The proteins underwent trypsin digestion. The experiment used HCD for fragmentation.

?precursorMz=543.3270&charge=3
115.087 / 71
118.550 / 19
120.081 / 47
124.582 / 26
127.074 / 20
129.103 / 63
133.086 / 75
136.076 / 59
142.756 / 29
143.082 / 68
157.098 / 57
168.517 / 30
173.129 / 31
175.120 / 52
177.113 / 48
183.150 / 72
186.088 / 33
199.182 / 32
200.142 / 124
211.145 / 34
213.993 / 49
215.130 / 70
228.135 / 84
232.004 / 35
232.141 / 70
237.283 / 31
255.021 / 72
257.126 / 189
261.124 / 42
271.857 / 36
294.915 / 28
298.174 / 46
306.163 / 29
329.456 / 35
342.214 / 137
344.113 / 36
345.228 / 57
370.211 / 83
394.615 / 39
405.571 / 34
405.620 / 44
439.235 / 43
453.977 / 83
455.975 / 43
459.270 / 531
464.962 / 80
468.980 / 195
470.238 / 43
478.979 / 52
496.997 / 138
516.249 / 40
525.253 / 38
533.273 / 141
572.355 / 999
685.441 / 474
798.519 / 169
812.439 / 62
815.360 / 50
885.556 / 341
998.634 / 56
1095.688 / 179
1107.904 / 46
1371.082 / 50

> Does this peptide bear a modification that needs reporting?
None to report.

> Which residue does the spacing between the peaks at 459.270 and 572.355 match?
With a residue mass of 113.084, leucine or isoleucine (L/I) matches the gap of 113.085.

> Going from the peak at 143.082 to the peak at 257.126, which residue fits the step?
The two peaks differ by 114.044; this matches asparagine (N), residue mass 114.043.

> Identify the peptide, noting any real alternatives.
{"AANIYPLSLLLNLGR": "99%"}

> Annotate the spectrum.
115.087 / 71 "a2"
118.550 / 19 "?"
120.081 / 47 "?"
124.582 / 26 "?"
127.074 / 20 "?"
129.103 / 63 "?"
133.086 / 75 "?"
136.076 / 59 "Y immonium"
142.756 / 29 "?"
143.082 / 68 "b2"
157.098 / 57 "?"
168.517 / 30 "?"
173.129 / 31 "?"
175.120 / 52 "y1"
177.113 / 48 "?"
183.150 / 72 "internal PL-28"
186.088 / 33 "internal AN"
199.182 / 32 "?"
200.142 / 124 "internal NI-28"
211.145 / 34 "internal PL"
213.993 / 49 "?"
215.130 / 70 "?"
228.135 / 84 "internal NI"
232.004 / 35 "?"
232.141 / 70 "y2"
237.283 / 31 "?"
255.021 / 72 "?"
257.126 / 189 "b3"
261.124 / 42 "internal YP"
271.857 / 36 "?"
294.915 / 28 "?"
298.174 / 46 "?"
306.163 / 29 "?"
329.456 / 35 "?"
342.214 / 137 "a4"
344.113 / 36 "?"
345.228 / 57 "y3"
370.211 / 83 "b4"
394.615 / 39 "?"
405.571 / 34 "?"
405.620 / 44 "?"
439.235 / 43 "?"
453.977 / 83 "?"
455.975 / 43 "?"
459.270 / 531 "y4"
464.962 / 80 "?"
468.980 / 195 "?"
470.238 / 43 "?"
478.979 / 52 "?"
496.997 / 138 "?"
516.249 / 40 "b5-17"
525.253 / 38 "?"
533.273 / 141 "b5"
572.355 / 999 "y5"
685.441 / 474 "y6"
798.519 / 169 "y7"
812.439 / 62 "b8-18"
815.360 / 50 "?"
885.556 / 341 "y8"
998.634 / 56 "y9"
1095.688 / 179 "y10"
1107.904 / 46 "?"
1371.082 / 50 "?"

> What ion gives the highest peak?
It is y5 at m/z 572.355: the last 5 residues (LNLGR), charge 1+.

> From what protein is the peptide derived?
Sodium/hydrogen exchanger 6 (SLC9A6, Q92581), residues 458 to 472.

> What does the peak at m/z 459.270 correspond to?
m/z 459.270 is y4: the last 4 residues (NLGR), charge 1+.